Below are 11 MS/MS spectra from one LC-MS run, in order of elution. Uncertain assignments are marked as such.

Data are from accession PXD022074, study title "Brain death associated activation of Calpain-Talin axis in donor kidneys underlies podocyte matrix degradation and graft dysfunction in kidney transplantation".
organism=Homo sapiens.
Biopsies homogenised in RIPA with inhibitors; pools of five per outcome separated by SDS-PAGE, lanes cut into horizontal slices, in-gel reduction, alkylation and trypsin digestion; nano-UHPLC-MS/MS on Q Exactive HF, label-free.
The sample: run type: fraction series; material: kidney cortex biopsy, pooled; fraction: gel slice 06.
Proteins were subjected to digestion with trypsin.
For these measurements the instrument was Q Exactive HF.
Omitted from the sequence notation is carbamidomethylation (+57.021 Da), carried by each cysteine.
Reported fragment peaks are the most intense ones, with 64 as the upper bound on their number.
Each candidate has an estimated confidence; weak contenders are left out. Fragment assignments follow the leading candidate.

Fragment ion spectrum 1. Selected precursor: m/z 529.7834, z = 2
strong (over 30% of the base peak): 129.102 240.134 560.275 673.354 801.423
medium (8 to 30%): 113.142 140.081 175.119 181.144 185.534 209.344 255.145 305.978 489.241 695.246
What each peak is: y1 (175.119); y5 (673.354); y6 (801.423); b2-H2O (240.134)
Top hit: KEQQLQER
Certainty: 90%
Next best: EKQLAAENR (5%)
More than one peptide fits the precursor and some of the fragments.
Modifications: none
Formula: C43H75N15O16
Error: +0.6 ppm
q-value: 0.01
From protein: Early endosome antigen 1 (EEA1, Q15075)
Neutral mass: 1057.552 Da
Order not fixed by the main ion series: K1-E2, Q4-E7

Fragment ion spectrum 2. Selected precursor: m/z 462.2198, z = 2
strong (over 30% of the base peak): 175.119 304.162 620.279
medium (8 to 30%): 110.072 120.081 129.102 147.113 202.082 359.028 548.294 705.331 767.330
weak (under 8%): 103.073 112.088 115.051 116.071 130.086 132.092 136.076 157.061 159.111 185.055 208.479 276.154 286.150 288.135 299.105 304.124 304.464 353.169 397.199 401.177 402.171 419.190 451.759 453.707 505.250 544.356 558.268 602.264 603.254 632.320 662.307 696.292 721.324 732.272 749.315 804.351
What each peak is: y1 (175.119); y2 (304.162); y3 (419.190); b2 (202.082); b4 (505.250); b5 (620.279); b6 (749.315); y2-H2O (286.150); y3-H2O (401.177); y4-NH3 (558.268); y5-NH3 (705.331); y5-NH3^2+ (353.169); b2-NH3 (185.055); b5-H2O (602.264); b5-NH3 (603.254); a6 (721.324); p-NH3^2+ (453.707); immonium R-NH3 (112.088); immonium F (120.081)
Top hit: SNFRDER
Certainty: 90%
Next best: n/a
Modifications: none
Formula: C37H58N14O14
Error: -0.7 ppm
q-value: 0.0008
From protein: Fibronectin type-III domain-containing protein 3A (FNDC3A, Q9Y2H6)
Neutral mass: 922.425 Da
Order not fixed by the main ion series: S1-N2, F3-R4

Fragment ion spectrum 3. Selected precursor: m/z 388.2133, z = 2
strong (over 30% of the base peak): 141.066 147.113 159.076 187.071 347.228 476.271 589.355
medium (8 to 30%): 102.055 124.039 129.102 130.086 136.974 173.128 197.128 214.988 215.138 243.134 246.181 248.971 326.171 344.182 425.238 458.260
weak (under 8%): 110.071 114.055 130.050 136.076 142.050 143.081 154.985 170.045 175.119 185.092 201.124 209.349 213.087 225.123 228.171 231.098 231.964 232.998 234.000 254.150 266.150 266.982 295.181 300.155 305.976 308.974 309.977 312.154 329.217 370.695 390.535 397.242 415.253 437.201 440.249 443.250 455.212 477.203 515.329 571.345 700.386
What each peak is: y1 (147.113); y2 (246.181); y3 (347.228); y4 (476.271); y5 (589.355); y5^2+ (295.181); b2 (187.071); b3 (300.155); y1-H2O (129.102); y1-NH3 (130.086); y2-H2O (228.171); y3-H2O (329.217); y4-H2O (458.260); y5-H2O (571.345); y6-H2O (700.386); a2 (159.076); TV-CO internal (173.128); TV internal (201.124); ET-H2O internal (213.087); EI-CO internal (215.138); EI-H2O internal (225.123); ET internal (231.098); EI internal (243.134); IET-H2O internal (326.171); IET internal (344.182); IETV internal (443.250); immonium E (102.055)
Top hit: GEIETVK
Certainty: 99%
Next best: n/a
Modifications: none
Formula: C33H58N8O13
Error: -0.4 ppm
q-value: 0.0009
From protein: Leucine-rich PPR motif-containing protein, mitochondrial (LRPPRC, P42704)
Neutral mass: 774.412 Da
Order not fixed by the main ion series: G1-E2

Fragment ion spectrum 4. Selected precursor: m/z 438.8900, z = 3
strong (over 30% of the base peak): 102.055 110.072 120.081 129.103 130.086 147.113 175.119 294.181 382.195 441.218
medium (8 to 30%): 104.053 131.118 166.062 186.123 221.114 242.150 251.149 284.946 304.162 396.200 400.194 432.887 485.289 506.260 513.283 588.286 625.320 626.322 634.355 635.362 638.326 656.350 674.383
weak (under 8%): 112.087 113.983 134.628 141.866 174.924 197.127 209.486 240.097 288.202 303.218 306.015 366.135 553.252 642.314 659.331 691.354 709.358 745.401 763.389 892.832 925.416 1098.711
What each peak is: y1 (175.119); y2 (304.162); y3 (441.218); y3^2+ (221.114); y4 (588.286); y5 (659.331); b8^2+ (506.260); b2-H2O (240.097); b3-H2O (396.200); b5-H2O (638.326); b6-H2O (709.358); a1 (102.055); p-H2O^3+ (432.887); immonium H (110.072); immonium R-NH3 (112.087); immonium F (120.081)
Top hit: EQRLEAFHER
Certainty: 99%
Next best: n/a
Modifications: none
Formula: C56H87N19O18
Error: +0.4 ppm
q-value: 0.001
From protein: Scaffold attachment factor B2 (SAFB2, Q14151)
Neutral mass: 1313.648 Da
Order not fixed by the main ion series: E1-E5

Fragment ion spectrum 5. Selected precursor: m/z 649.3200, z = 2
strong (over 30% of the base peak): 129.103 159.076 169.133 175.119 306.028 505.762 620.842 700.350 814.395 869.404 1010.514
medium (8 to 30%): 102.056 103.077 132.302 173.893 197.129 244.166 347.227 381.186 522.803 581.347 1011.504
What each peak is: y1 (175.119); y6 (700.350); y7 (814.395); y9 (1010.514); y9^2+ (505.762); b2 (159.076); PV-CO internal (169.133); PV internal (197.129); immonium E (102.056)
Top hit: TGEPVNSGHMIR
Certainty: 90%
Next best: n/a
Modifications: none
Formula: C53H88N18O18S
Error: +0.8 ppm
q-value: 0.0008
From protein: Pleckstrin homology domain-containing family A member 7 (PLEKHA7, Q6IQ23)
Neutral mass: 1296.625 Da
Order not fixed by the main ion series: T1-G2, P4-V5, S7-I11

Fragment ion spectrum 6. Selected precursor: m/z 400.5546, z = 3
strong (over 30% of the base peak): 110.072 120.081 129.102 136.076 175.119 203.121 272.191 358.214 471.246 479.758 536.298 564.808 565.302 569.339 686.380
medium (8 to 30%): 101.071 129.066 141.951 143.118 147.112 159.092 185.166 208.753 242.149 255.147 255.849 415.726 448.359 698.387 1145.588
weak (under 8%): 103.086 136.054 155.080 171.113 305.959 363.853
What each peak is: y1 (175.119); y4^2+ (272.191); y6^2+ (358.214); y7^2+ (415.726); y8^2+ (479.758); y9^2+ (536.298); y10^2+ (564.808); b2 (129.066); b3 (242.149); y6-NH3 (698.387); y8-NH3^2+ (471.246); a2 (101.071); GL-CO internal (143.118); GL internal (171.113)
Top hit: AGLQDGDRVLR
Certainty: 99%
Next best: n/a
Modifications: none
Formula: C49H86N18O17
Error: +0.1 ppm
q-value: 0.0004
From protein: Na(+)/H(+) exchange regulatory cofactor NHE-RF3 (PDZK1, Q5T2W1)
Neutral mass: 1198.642 Da
Order not fixed by the main ion series: G6-D7, R8-L10

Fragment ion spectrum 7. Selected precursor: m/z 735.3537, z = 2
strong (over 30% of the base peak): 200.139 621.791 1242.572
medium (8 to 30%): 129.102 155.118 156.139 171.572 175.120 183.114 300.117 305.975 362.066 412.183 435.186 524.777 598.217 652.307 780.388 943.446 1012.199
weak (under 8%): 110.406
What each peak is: y1 (175.120); y5 (652.307); y6 (780.388); y7 (943.446); y10 (1242.572); y10^2+ (621.791); a2 (200.139); PSD internal (300.117)
Top hit: NLPSDYKYAQDR
Certainty: 90%
Next best: n/a
Modifications: none
Formula: C64H96N18O22
Error: -1.2 ppm
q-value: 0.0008
From protein: Pleckstrin homology domain-containing family A member 7 (PLEKHA7, Q6IQ23)
Neutral mass: 1468.693 Da
Order not fixed by the main ion series: N1-L2, P3-D5, Y8-D11

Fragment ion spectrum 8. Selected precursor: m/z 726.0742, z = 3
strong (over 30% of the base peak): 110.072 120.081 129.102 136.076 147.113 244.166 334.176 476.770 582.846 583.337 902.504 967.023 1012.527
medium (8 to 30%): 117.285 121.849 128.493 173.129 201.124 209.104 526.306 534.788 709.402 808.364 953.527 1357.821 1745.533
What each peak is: y1 (147.113); y2 (244.166); y9 (1012.527); b8^2+ (476.770); b9^2+ (526.306); b10^2+ (582.846); b16^2+ (902.504); b17^2+ (967.023); y1-H2O (129.102); b6-NH3 (709.402); SL-CO internal (173.129); SL internal (201.124)
Top hit: RRVNSLPEVLPILNSDEPK
Certainty: 90%
Next best: n/a
Modifications: none
Formula: C95H162N28O30
Error: -0.2 ppm
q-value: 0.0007
From protein: Integrin alpha-6 (ITGA6, P23229)
Neutral mass: 2175.201 Da
Order not fixed by the main ion series: R1-E8, P11-D16

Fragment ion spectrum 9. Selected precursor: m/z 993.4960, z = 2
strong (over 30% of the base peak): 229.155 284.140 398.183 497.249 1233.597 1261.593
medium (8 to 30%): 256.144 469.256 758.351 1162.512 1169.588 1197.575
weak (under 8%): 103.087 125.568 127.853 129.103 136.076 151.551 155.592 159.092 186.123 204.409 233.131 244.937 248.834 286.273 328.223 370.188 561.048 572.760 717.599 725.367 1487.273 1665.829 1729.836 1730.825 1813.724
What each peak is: y2 (229.155); y3 (328.223); b6 (758.351); b10 (1162.512); b11 (1261.593); b4-NH3 (497.249); b10-H2O^2+ (572.760); a2 (233.131); a11 (1233.597); PW-CO internal (256.144); PW internal (284.140); PWN internal (398.183); immonium Y (136.076); immonium W (159.092)
Top hit: M[Oxidation]IPRDEPGSYVPWNVPI
Certainty: 90%
Next best: n/a
Modifications: oxidation on M1
Formula: C91H136N22O26S
Error: +2.9 ppm
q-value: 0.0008
From protein: Aldehyde oxidase (AOX1, Q06278)
Neutral mass: 1984.977 Da
Order not fixed by the main ion series: M1-E6, P7-Y10, P12-N14, P16-I17

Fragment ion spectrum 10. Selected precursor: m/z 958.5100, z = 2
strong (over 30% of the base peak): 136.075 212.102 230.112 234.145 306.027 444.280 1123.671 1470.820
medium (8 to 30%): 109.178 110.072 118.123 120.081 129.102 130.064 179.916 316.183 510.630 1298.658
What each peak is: y10 (1123.671); y13 (1470.820); b2 (230.112); b2-H2O (212.102); immonium Y (136.075)
Top hit: QTSEPSYPDVILIAINR
Certainty: 60%
Next best: n/a
Neutral mass: 1915.005 Da

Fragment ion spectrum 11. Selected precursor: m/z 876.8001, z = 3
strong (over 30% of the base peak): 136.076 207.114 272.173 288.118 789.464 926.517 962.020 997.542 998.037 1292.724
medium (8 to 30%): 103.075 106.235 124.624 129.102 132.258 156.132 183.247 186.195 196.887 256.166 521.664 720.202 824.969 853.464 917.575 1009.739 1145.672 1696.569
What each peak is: y2 (272.173); y6 (789.464); y7 (917.575); y9 (1145.672); y10 (1292.724); y16^2+ (926.517); y17^2+ (962.020); y18^2+ (997.542); a2 (207.114); ALA internal (256.166); SEA internal (288.118); immonium Y (136.076); y18^2+ isotope (998.037)
Top hit: AYSEALAAFGNGALFVEKFIEKPR
Certainty: 90%
Next best: n/a
Modifications: none
Formula: C123H186N30O34
Error: +1.4 ppm
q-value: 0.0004
From protein: Pyruvate carboxylase, mitochondrial (PC, P11498)
Neutral mass: 2627.378 Da
Order not fixed by the main ion series: A1-L6, F9-L14, V16-E17, F19-K22, P23-R24